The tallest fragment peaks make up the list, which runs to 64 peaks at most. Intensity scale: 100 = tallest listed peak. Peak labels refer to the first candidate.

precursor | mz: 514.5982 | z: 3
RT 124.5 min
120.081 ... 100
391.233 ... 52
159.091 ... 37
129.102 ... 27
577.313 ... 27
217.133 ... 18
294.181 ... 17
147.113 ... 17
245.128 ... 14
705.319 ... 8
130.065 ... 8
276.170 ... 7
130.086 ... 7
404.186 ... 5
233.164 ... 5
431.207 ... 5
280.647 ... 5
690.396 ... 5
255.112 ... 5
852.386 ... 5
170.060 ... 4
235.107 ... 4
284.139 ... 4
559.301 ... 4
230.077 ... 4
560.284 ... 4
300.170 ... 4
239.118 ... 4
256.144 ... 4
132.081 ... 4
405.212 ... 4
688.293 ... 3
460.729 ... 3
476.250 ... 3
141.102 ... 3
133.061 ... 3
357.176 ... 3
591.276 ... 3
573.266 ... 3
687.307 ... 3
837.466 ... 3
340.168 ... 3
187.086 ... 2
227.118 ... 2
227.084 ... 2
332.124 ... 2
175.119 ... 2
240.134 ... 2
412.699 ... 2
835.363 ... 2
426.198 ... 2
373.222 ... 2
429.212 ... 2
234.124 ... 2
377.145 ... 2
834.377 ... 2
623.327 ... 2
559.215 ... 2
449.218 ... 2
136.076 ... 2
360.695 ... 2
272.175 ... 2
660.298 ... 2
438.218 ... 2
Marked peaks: immonium F (120.081) | y1-H2O (129.102) | y1-NH3 (130.086) | y1 (147.113) | immonium W (159.091) | internal PF-CO (217.133) | internal N[+0.9840]N (230.077) | internal PF (245.128) | internal WP-CO (256.144) | internal LW-CO (272.175) | b2 (276.170) | y4-NH3++ (280.647) | internal WP (284.139) | y2 (294.181) | internal LW (300.170) | y3-H2O (373.222) | internal N[+0.9840]NF (377.145) | y3 (391.233) | b3 (405.212) | internal WPF (431.207) | b4 (476.250) | y4-H2O (559.301) | y4-NH3 (560.284) | b5-H2O (573.266) | y4 (577.313) | b5 (591.276) | b6-H2O (687.307) | b6-NH3 (688.293) | y5 (690.396) | b6 (705.319) | b7-H2O (834.377) | b7-NH3 (835.363) | y6 (837.466) | b7 (852.386)
Proposed peptide: FKEAN[+0.9840]NFLWPFK
Match confidence: highly likely
Lower-ranked matches: FKEANN[+0.9840]FLWPFK (less likely)
Localization is not certain.
Monoisotopic mass: 1540.7715 Da
Error: +0.9 ppm
Intensity explained: 82%
From protein: Large ribosomal subunit protein uL30 (RPL7, P18124)
Protein positions: 201-212
Species: Homo sapiens
Neutral mass: 1540.773 Da
Stretches of unproven order: F1-K2

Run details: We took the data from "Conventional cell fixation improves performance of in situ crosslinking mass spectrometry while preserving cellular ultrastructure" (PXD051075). The study covers Escherichia coli and Homo sapiens. Peptides were generated by digestion with trypsin. Instrument: Orbitrap Eclipse (fragmentation by HCD).